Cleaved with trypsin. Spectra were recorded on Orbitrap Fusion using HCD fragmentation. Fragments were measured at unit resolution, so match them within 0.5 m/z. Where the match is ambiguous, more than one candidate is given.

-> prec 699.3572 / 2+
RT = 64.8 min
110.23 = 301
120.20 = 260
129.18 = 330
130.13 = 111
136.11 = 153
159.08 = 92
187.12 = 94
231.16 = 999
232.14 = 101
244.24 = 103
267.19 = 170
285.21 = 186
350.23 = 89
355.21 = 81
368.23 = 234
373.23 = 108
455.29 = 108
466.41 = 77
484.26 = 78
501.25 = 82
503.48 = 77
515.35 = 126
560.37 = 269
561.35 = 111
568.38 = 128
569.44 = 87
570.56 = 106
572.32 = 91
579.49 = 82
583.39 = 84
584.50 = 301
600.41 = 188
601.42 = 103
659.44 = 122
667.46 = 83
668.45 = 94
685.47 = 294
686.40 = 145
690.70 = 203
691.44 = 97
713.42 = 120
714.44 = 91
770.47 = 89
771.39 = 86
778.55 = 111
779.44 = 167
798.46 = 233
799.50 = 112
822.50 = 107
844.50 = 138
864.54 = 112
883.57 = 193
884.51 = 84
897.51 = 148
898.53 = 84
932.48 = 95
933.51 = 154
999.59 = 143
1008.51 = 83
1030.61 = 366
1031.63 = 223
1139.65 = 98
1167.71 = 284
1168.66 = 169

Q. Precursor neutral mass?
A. By the relation M = (m/z − 1.00728) × 2, M is 1396.700 Da.

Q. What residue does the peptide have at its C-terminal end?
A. D (aspartate).

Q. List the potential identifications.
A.
1. KDEQVIGIFHPD - 99%

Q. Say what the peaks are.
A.
110.23  H immonium
120.20  F immonium
231.16  y2+
244.24  b2+
350.23  y3-H2O+
355.21  b3-H2O+
368.23  y3+
373.23  b3+
484.26  b4-NH3+
501.25  b4+
515.35  y4+
572.32  a5+
583.39  b5-NH3+
584.50  b10++
600.41  b5+
685.47  y6+
686.40  y6+ isotope
690.70  p-H2O++
713.42  b6+
770.47  b7+
798.46  y7+
799.50  y7+ isotope
883.57  b8+
884.51  b8+ isotope
897.51  y8+
898.53  y8+ isotope
1030.61  b9+
1031.63  b9+ isotope
1139.65  a10+
1167.71  b10+
1168.66  b10+ isotope

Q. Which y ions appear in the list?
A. y2, y3, y4, y6, y7 and y8.

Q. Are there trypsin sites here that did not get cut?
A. After K1; 1 in total.

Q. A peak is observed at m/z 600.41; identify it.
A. The annotation at m/z 600.41 is b5+, which stands for the first 5 residues (KDEQV), charge 1+.